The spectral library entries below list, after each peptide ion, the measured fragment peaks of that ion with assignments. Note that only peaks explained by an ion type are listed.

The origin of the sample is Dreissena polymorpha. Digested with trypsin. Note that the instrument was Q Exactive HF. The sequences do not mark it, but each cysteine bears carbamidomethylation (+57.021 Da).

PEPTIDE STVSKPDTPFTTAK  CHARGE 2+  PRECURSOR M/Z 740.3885
(129.1022, 98) y1-H2O|(130.0860, 7) y1-NH3|(147.1125, 15) y1|(161.0918, 7) a2|(171.0761, 12) b2-H2O|(187.1071, 9) internal-VS|(189.0867, 25) b2|(198.1234, 9) internal-SK-H2O|
(201.1228, 2) y2-NH3|(213.0868, 3) internal-PD|(216.1341, 68) internal-SK|(218.1501, 9) y2|(245.1284, 2) internal-PF|(270.1447, 39) b3-H2O|(288.1569, 10) b3|(296.1229, 2) internal-PDT-H2O|
(297.1924, 2) internal-VSK-H2O|(314.1324, 6) internal-PDT|(315.2010, 5) internal-VSK|(319.1974, 9) y3|(328.1635, 3) internal-TPF-H2O|(346.1732, 2) internal-TPF|(357.1776, 8) b4-H2O|(375.1861, 13) b4|
(420.2465, 13) y4|(447.2216, 2) internal-TPFT|(489.2495, 7) y9²⁺|(518.2610, 2) internal-PFTTA|(553.2972, 4) y10²⁺|(558.2527, 3) internal-PDTPF|(664.3674, 24) y6|(731.3805, 2) parent-H2O²⁺|
(765.4136, 19) y7|(798.3911, 2) b8-H2O|(816.4069, 3) b8|(880.4442, 5) y8|(959.4829, 12) y9-H2O|(977.4921, 100) y9|(1105.5807, 9) y10|(1192.6256, 14) y11|
(1291.6897, 3) y12
Confidence: firm, 99%